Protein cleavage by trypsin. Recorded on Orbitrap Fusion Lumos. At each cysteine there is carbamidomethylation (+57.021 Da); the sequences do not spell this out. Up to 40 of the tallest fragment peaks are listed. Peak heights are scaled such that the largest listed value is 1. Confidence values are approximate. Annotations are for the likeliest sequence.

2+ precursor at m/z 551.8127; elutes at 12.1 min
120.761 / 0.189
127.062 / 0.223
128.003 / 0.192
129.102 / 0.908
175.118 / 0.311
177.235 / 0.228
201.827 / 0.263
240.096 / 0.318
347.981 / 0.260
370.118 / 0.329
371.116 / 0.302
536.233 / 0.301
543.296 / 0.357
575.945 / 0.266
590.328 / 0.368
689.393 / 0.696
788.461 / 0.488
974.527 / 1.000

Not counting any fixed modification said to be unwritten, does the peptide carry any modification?
Modifications to report: none.

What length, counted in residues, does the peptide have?
11 residues.

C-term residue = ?
R (arginine).

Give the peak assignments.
[(175.118, "y(1)"), (590.328, "y(6)"), (689.393, "y(7)"), (788.461, "y(8)"), (974.527, "y(10)"), (543.296, "prec-NH3^2")]

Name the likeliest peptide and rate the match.
KGEVVATGSVR
Match probability: 0.99

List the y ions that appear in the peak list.
y1, y6, y7, y8 and y10.